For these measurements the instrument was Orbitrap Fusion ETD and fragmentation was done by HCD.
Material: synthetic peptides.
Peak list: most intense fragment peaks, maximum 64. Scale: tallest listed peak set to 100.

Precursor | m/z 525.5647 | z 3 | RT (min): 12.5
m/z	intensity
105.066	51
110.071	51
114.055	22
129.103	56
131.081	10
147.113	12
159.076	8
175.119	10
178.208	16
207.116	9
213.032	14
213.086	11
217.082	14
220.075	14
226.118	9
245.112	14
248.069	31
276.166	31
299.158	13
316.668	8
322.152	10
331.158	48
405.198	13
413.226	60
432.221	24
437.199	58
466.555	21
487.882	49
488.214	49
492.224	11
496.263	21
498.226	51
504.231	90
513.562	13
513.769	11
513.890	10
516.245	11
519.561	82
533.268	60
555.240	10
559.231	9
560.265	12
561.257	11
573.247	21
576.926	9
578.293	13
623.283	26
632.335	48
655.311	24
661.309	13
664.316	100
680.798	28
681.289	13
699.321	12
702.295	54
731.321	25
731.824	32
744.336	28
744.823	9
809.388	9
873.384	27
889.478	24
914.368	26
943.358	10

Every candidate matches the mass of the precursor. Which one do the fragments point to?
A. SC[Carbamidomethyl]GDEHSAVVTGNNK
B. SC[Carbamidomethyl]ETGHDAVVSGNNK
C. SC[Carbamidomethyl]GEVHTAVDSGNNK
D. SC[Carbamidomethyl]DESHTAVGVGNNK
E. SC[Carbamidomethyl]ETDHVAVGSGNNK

Option A: SC[Carbamidomethyl]GDEHSAVVTGNNK.

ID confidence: good, 90%
Annotated peaks: y1 (147.113); y2^2 (131.081); y4 (432.221); y5 (533.268); y6 (632.335); y6^2 (316.668); y9 (889.478); y10^2 (513.769); y11^2 (578.293); y13^2 (664.316); y14^2 (744.336); b2 (248.069); b9 (943.358); y1-H2O (129.103); y5-NH3 (516.245); y13-H2O^2 (655.311); a2 (220.075); p-H2O^3 (519.561); imm. H (110.071)